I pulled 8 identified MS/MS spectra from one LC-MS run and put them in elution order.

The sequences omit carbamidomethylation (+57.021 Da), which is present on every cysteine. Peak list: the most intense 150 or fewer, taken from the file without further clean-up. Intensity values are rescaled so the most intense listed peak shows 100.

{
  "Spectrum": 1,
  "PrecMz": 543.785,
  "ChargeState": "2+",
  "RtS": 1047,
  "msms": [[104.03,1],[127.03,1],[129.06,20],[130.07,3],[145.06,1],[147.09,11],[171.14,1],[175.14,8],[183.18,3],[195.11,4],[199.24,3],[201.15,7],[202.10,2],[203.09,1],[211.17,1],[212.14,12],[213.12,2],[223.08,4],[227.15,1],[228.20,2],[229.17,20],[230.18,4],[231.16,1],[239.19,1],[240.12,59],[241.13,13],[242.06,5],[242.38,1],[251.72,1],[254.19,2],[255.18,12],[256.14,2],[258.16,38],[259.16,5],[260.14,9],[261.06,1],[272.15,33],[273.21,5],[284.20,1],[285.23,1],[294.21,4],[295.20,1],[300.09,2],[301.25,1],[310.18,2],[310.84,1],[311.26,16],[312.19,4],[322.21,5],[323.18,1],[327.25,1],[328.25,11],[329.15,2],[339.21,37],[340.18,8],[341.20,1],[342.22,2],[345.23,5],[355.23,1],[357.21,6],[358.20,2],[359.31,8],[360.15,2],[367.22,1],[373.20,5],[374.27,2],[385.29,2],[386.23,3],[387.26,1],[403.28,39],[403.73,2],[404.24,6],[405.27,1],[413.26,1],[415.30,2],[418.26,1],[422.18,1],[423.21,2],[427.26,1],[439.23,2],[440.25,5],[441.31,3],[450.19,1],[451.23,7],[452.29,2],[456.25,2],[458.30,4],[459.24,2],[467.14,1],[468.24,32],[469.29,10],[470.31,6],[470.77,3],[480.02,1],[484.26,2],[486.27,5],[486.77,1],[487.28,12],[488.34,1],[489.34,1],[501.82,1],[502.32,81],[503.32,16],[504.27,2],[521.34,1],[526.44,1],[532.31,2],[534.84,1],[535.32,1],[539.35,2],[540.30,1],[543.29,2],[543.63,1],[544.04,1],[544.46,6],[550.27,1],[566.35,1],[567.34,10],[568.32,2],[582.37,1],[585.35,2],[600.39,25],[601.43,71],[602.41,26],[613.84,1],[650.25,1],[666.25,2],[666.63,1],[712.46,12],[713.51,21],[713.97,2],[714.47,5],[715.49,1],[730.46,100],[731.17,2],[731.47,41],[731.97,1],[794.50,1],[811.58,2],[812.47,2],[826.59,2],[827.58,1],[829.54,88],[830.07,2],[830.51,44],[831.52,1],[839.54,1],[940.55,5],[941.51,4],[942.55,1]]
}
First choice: EQVEVVMPR - 99%
Monoisotopic mass: 1085.5539 Da
Peak assignments:
  175.14 y1
  240.12 b2-H2O
  255.18 y2-NH3
  258.16 b2
  272.15 y2
  339.21 b3-H2O
  357.21 b3
  358.20 b3 isotope
  386.23 y3-NH3
  387.26 y3-NH3 isotope
  403.28 y3
  415.30 y7++
  458.30 a4
  468.24 b4-H2O
  486.27 b4
  502.32 y4
  503.32 y4 isotope
  567.34 b5-H2O
  601.43 y5
  602.41 y5 isotope
  712.46 y6-H2O
  713.51 y6-NH3
  730.46 y6
  829.54 y7
  940.55 y8-NH3
  941.51 y8-NH3 isotope

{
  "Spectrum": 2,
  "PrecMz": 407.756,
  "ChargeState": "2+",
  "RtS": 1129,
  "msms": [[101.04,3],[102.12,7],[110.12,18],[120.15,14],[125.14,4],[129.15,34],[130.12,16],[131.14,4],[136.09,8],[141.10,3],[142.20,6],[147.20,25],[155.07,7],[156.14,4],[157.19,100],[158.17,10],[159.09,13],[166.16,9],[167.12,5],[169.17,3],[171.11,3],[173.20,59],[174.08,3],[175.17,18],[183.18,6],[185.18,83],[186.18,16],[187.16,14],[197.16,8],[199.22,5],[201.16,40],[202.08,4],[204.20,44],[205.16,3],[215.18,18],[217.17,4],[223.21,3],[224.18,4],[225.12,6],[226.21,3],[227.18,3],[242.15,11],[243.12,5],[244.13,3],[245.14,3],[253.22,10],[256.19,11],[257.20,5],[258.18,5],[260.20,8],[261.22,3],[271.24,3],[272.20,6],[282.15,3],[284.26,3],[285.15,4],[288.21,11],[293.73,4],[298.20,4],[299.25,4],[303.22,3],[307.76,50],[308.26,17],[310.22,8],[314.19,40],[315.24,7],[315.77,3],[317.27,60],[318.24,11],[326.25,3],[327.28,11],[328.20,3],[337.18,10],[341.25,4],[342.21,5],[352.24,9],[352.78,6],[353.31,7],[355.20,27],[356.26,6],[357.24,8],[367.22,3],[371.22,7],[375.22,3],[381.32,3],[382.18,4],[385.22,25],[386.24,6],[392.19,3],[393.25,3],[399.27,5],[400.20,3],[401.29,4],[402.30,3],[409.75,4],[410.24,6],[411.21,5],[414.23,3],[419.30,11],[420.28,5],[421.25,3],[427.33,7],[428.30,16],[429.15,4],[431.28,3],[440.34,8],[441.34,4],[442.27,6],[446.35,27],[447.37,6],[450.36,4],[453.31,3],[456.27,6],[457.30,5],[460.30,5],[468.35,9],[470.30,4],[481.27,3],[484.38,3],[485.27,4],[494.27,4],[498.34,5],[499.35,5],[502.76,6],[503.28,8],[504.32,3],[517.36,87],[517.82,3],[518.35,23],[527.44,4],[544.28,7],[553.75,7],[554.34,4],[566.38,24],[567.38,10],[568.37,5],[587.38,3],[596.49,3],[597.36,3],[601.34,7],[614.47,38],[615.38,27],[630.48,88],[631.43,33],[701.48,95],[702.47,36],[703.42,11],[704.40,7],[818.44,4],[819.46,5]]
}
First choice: IAIAELGK - 99%
Monoisotopic mass: 813.4960 Da
Peak assignments:
  129.15 y1-H2O
  147.20 y1
  157.19 a2
  185.18 b2
  204.20 y2
  298.20 b3
  317.27 y3
  428.30 y4-H2O
  429.15 y4-H2O isotope
  446.35 y4
  447.37 y4 isotope
  498.34 b5
  517.36 y5
  630.48 y6
  631.43 y6 isotope
  701.48 y7
  702.47 y7 isotope

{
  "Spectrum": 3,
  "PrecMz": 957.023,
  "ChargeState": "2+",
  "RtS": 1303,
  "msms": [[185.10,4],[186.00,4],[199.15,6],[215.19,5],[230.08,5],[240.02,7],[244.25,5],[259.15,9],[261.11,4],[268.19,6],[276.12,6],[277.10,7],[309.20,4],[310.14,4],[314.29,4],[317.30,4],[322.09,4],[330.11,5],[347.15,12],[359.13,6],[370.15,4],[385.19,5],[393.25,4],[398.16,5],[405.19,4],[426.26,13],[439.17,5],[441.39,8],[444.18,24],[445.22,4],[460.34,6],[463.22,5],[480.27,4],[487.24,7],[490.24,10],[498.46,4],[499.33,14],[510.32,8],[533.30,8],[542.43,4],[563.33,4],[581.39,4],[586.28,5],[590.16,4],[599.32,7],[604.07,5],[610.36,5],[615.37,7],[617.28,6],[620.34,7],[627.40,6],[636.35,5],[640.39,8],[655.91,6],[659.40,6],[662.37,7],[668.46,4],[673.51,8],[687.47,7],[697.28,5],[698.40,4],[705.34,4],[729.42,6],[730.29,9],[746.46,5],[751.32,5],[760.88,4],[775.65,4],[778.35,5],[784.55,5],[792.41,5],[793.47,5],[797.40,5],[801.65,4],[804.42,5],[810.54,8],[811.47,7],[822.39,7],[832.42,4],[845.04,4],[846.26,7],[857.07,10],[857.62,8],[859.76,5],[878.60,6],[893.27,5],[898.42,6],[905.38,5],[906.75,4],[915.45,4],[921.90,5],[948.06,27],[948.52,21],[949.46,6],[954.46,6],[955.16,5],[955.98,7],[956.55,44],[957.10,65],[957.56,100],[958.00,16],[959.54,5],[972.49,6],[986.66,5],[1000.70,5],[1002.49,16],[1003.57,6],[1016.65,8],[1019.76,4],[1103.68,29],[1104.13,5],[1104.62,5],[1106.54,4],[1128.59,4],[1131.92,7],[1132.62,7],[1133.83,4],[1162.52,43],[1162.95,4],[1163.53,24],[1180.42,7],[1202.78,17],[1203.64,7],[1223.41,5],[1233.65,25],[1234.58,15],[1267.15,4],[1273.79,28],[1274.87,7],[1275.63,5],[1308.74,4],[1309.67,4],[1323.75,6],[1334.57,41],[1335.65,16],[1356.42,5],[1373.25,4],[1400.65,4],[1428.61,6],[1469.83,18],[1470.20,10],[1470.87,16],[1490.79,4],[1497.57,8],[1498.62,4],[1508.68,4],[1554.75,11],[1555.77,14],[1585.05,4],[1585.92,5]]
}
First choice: EAKDPVAVSGSVSAGQIGLK - 90%
Monoisotopic mass: 1912.0266 Da
Peak assignments:
  317.30 y3
  426.26 b4-H2O
  444.18 b4
  445.22 b4 isotope
  615.37 y6
  640.39 b6
  668.46 y7-H2O
  792.41 b8-H2O
  793.47 b8-NH3
  810.54 b8
  948.06 precursor-H2O++
  954.46 b10
  959.54 y10
  1016.65 y11
  1103.68 y12
  1202.78 y13
  1203.64 y13 isotope
  1273.79 y14
  1274.87 y14 isotope
  1469.83 y16
  1585.05 y17
  1585.92 y17 isotope

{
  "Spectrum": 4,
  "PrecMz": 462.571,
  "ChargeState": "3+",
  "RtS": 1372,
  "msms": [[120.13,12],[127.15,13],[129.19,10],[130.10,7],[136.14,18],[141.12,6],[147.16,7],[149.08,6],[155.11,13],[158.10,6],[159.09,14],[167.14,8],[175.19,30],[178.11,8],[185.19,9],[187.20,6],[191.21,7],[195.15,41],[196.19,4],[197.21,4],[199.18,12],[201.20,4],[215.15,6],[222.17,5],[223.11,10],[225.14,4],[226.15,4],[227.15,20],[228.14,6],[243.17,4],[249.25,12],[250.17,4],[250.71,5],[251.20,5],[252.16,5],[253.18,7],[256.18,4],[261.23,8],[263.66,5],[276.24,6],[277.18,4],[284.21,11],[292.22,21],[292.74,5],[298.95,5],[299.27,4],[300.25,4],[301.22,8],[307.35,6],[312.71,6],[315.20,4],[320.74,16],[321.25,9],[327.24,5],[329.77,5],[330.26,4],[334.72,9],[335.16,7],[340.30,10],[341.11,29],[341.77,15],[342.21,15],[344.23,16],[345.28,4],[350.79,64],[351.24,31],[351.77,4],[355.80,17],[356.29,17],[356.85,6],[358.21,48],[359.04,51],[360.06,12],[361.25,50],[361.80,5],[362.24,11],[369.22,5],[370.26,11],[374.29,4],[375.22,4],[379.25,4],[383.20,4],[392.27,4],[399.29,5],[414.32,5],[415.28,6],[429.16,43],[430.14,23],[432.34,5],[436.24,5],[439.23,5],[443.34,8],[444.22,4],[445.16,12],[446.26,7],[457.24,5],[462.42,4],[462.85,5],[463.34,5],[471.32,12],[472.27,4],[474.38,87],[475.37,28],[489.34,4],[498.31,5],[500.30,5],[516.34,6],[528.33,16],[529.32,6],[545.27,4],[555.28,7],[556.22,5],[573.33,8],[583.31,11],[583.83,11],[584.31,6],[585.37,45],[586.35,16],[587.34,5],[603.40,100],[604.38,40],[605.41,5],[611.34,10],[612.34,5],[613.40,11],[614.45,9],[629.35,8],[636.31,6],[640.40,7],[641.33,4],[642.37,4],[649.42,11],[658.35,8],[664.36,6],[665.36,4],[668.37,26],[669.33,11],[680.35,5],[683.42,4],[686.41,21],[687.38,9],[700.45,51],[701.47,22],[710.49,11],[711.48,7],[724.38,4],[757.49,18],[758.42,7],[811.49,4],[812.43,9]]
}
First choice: GHYIGTGPEIWR - 99%
Monoisotopic mass: 1384.6888 Da
Peak assignments:
  136.14 Y immonium
  159.09 W immonium
  167.14 a2
  175.19 y1
  195.15 b2
  330.26 a3
  350.79 y5++
  358.21 b3
  361.25 y2
  471.32 b4
  472.27 b4 isotope
  474.38 y3
  475.37 y3 isotope
  528.33 b5
  529.32 b5 isotope
  585.37 y4-H2O
  603.40 y4
  604.38 y4 isotope
  611.34 b6-H2O
  612.34 b6-H2O isotope
  629.35 b6
  668.37 b7-H2O
  669.33 b7-H2O isotope
  686.41 b7
  687.38 b7 isotope
  700.45 y5
  701.47 y5 isotope
  757.49 y6
  758.42 y6 isotope

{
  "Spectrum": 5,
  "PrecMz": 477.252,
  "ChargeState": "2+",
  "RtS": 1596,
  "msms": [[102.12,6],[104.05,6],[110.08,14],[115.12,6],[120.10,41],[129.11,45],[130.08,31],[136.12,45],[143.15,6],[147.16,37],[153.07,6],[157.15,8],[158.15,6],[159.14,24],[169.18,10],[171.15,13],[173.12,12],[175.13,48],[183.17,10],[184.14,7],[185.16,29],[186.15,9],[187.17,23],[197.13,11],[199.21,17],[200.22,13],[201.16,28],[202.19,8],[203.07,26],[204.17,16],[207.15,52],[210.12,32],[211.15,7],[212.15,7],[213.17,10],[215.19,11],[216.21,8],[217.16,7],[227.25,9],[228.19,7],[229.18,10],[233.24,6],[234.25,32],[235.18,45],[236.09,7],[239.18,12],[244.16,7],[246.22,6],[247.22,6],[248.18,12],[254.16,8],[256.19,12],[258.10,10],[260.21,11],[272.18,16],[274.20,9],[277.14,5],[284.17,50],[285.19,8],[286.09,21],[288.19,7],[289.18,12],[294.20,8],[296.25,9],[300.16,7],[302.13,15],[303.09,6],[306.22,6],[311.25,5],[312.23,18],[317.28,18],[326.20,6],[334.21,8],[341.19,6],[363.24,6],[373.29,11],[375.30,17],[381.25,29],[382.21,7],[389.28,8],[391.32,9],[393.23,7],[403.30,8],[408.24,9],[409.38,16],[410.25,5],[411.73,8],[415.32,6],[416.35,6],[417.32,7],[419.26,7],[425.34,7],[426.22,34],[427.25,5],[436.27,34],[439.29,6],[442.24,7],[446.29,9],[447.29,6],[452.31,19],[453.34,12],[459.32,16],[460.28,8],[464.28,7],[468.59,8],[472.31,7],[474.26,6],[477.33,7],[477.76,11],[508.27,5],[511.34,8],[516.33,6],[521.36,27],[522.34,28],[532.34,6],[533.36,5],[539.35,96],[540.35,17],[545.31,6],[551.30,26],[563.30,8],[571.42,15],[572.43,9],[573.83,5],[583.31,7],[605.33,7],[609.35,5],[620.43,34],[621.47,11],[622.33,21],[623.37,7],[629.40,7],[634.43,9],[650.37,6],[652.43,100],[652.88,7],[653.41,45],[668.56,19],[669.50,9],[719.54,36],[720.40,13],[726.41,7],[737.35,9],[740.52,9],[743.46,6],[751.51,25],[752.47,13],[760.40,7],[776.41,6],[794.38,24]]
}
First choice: DSVLSAFSK - 99%
Monoisotopic mass: 952.4866 Da
Peak assignments:
  120.10 F immonium
  129.11 y1-H2O
  147.16 y1
  175.13 a2
  185.16 b2-H2O
  203.07 b2
  234.25 y2
  274.20 a3
  284.17 b3-H2O
  302.13 b3
  363.24 y3-H2O
  381.25 y3
  382.21 y3 isotope
  415.32 b4
  452.31 y4
  521.36 y5-H2O
  522.34 y5-NH3
  539.35 y5
  540.35 y5 isotope
  634.43 y6-H2O
  652.43 y6
  751.51 y7
  752.47 y7 isotope

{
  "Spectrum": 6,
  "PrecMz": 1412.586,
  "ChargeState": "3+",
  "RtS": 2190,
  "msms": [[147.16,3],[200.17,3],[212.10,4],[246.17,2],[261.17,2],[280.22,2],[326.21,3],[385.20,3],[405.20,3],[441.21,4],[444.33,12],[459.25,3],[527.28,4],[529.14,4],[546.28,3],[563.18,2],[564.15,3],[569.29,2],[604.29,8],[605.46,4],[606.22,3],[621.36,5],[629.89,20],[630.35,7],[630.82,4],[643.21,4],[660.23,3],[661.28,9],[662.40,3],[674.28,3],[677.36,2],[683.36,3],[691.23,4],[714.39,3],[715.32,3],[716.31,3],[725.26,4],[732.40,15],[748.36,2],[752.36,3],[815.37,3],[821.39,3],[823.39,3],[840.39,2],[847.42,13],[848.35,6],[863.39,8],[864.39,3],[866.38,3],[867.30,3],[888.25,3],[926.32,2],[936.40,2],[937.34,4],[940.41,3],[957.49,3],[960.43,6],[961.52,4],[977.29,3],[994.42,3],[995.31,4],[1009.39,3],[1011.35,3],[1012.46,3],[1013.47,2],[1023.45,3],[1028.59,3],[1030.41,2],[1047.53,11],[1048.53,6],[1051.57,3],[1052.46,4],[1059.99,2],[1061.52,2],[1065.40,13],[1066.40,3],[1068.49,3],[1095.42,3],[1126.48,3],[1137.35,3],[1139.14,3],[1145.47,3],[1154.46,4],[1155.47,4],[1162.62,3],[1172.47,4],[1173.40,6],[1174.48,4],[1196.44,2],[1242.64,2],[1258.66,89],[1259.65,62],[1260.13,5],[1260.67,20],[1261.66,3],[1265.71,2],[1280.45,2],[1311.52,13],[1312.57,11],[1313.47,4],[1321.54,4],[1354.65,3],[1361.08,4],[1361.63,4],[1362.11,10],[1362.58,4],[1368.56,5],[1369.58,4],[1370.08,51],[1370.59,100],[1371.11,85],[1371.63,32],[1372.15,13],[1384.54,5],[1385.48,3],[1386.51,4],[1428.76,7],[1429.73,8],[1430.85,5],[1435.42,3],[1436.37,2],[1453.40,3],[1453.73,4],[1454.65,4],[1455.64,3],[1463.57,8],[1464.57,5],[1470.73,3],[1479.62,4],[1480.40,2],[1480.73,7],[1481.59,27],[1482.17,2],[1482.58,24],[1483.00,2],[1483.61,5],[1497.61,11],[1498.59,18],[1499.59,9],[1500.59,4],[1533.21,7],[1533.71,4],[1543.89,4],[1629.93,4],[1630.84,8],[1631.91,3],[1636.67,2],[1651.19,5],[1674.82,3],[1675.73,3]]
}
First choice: YNGFQDDDGCPDIPPYTSDSDSDMDGIPNSIDQCPTVK - 90%
Monoisotopic mass: 4234.7202 Da
Peak assignments:
  147.16 y1
  246.17 y2
  444.33 y4
  604.29 y5
  605.46 y5 isotope
  629.89 y11++
  714.39 y6-H2O
  725.26 b6
  732.40 y6
  840.39 b7
  847.42 y7
  848.35 y7 isotope
  937.34 b8-H2O
  960.43 y8
  961.52 y8 isotope
  994.42 b9-H2O
  1047.53 y9
  1048.53 y9 isotope
  1154.46 b10-H2O
  1172.47 b10
  1258.66 y11
  1259.65 y11 isotope
  1370.59 y25++
  1384.54 b12
  1385.48 b12 isotope
  1428.76 y13
  1479.62 b13-H2O
  1497.61 b13
  1674.82 y15
  1675.73 y15 isotope

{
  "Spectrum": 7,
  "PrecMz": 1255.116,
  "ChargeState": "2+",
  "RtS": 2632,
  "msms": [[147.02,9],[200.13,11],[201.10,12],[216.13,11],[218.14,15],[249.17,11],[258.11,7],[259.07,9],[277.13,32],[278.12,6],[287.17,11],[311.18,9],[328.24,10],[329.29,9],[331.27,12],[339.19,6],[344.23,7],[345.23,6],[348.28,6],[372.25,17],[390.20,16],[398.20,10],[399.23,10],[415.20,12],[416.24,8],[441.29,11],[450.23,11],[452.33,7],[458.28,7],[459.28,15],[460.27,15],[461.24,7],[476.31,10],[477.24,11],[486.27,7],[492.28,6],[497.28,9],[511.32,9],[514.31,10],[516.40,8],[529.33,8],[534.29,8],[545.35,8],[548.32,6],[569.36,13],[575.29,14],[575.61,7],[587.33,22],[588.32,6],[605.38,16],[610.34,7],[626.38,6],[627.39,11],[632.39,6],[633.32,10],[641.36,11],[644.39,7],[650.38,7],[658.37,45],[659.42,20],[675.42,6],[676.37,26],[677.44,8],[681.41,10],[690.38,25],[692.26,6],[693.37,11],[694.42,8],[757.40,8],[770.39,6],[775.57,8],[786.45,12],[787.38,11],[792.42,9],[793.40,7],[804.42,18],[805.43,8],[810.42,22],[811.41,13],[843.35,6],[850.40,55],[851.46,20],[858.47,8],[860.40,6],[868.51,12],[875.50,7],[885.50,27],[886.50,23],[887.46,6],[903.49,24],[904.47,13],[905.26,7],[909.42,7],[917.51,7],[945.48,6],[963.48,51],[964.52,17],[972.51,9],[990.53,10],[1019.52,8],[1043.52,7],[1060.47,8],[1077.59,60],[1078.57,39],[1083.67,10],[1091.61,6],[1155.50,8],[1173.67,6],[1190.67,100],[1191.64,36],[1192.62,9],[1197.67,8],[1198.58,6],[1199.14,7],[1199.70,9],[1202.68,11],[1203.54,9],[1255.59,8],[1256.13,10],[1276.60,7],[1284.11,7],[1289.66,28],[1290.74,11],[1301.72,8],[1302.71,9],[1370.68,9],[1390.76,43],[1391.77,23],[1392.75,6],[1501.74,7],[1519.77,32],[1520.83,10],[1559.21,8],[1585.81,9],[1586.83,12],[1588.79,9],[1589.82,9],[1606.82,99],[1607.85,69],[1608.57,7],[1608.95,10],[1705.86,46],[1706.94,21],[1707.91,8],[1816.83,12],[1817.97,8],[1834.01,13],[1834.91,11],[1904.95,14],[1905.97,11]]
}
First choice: EFLSQAQVSETVLNLCDDEIAK - 99%
Monoisotopic mass: 2508.2054 Da
Peak assignments:
  147.02 y1
  200.13 y2-H2O
  218.14 y2
  249.17 a2
  259.07 b2-H2O
  277.13 b2
  331.27 y3
  372.25 b3-H2O
  390.20 b3
  459.28 b4-H2O
  460.27 y4
  477.24 b4
  575.29 y5
  587.33 b5-H2O
  605.38 b5
  658.37 b6-H2O
  676.37 b6
  677.44 b6 isotope
  690.38 y6
  786.45 b7-H2O
  804.42 b7
  805.43 b7 isotope
  850.40 y7
  851.46 y7 isotope
  875.50 a8
  885.50 b8-H2O
  903.49 b8
  904.47 b8 isotope
  917.51 y16++
  945.48 y8-H2O
  963.48 y8
  964.52 y8 isotope
  972.51 b9-H2O
  990.53 b9
  1077.59 y9
  1078.57 y9 isotope
  1091.61 a10
  1173.67 y10-NH3
  1190.67 y10
  1191.64 y10 isotope
  1202.68 b11-H2O
  1203.54 b11-H2O isotope
  1289.66 y11
  1290.74 y11 isotope
  1301.72 b12-H2O
  1302.71 b12-NH3
  1390.76 y12
  1391.77 y12 isotope
  1501.74 y13-H2O
  1519.77 y13
  1520.83 y13 isotope
  1588.79 y14-H2O
  1589.82 y14-H2O isotope
  1606.82 y14
  1607.85 y14 isotope
  1705.86 y15
  1706.94 y15 isotope
  1834.01 y16
  1834.91 y16 isotope
  1904.95 y17
  1905.97 y17 isotope

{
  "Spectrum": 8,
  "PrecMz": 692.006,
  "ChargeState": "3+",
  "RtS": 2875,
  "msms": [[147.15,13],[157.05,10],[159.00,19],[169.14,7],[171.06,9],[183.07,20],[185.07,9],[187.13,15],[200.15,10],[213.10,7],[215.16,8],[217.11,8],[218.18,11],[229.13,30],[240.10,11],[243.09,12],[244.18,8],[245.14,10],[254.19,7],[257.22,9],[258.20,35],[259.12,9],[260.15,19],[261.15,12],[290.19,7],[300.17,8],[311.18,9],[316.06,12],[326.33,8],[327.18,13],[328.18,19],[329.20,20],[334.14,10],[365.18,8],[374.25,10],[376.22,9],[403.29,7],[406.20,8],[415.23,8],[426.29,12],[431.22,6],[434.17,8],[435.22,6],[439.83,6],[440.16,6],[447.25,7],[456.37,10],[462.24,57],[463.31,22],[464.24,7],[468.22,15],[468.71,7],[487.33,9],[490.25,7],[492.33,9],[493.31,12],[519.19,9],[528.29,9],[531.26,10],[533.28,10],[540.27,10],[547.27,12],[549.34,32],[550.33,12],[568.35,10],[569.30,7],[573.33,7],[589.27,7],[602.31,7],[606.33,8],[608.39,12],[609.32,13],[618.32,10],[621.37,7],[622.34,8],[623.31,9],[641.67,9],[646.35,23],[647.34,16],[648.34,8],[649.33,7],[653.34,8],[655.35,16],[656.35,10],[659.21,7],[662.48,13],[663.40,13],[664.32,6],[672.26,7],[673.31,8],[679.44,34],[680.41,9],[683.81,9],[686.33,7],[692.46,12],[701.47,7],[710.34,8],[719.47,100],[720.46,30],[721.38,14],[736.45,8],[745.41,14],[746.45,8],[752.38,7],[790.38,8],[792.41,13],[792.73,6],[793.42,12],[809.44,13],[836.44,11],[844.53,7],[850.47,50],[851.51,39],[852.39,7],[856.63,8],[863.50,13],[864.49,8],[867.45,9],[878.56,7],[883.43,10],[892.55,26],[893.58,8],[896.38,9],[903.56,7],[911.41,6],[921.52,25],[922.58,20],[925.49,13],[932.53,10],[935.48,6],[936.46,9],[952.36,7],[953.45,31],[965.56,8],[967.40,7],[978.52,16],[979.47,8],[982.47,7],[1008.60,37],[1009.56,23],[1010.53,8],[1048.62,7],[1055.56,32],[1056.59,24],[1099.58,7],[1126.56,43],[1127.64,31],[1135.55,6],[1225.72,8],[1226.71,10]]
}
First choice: VCSDALYSGLSAMGLSPFAK - 99%
Monoisotopic mass: 2072.9911 Da
Peak assignments:
  147.15 y1
  200.15 y2-H2O
  218.18 y2
  260.15 b2
  329.20 b3-H2O
  365.18 y3
  434.17 a4
  462.24 b4 or y4
  533.28 b5
  549.34 y5
  550.33 y5 isotope
  618.32 a6
  646.35 b6
  662.48 y6
  701.47 y7-H2O
  719.47 y7
  720.46 y7 isotope
  809.44 b7
  850.47 y8
  896.38 b8
  903.56 y9-H2O
  921.52 y9
  925.49 a9
  935.48 b9-H2O
  953.45 b9
  1008.60 y10
  1009.56 y10 isotope
  1135.55 b11-H2O

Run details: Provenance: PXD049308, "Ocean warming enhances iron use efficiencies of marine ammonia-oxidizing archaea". Species of origin: Nitrosopumilus maritimus SCM1. Experimental condition: strain: SCM1; material: whole cells; medium: trace metal clean medium with 1 mM ammonia. The peptides result from digestion with trypsin. The instrument used was Orbitrap Fusion. Fragment m/z values are accurate only to about 0.5.